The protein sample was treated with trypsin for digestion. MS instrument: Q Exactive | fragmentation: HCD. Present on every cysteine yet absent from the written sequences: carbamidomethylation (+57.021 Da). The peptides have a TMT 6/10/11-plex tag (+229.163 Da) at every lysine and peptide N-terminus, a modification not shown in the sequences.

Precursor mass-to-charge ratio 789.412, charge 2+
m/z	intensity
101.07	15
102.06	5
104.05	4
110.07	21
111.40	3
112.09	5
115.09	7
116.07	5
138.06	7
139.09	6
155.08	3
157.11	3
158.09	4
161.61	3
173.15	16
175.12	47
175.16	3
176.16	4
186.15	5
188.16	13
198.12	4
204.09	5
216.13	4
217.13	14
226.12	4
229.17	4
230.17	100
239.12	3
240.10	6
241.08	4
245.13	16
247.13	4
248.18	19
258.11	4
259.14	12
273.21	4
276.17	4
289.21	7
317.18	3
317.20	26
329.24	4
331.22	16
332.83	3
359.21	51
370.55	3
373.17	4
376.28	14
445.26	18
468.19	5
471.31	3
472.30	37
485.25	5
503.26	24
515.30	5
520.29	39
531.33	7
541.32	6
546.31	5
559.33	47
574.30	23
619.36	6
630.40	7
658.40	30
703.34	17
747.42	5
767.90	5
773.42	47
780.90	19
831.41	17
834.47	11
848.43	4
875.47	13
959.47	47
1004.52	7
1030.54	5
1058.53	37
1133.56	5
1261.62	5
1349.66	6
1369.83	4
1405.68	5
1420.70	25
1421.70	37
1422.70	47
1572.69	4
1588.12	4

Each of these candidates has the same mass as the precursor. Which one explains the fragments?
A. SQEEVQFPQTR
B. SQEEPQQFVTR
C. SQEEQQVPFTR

It's C: SQEEQQVPFTR.

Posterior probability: 99%
Ions assigned: y1 175.12, y2 276.17, y4 520.29, y5 619.36, y6 747.42, y7 875.47, y8 1004.52, y9 1133.56, y10 1261.62, b1 317.20, b2 445.26, b3 574.30, b4 703.34, b5 831.41, b6 959.47, b7 1058.53, y1-18 157.11, y1-17 158.09, y2-17 259.14, y4-17 503.26, a1 289.21, a3 546.31, a7 1030.54, p-17^2+ 780.90, imm(Q) 101.07, imm(E) 102.06, imm(R-17) 112.09, whole tag 230.17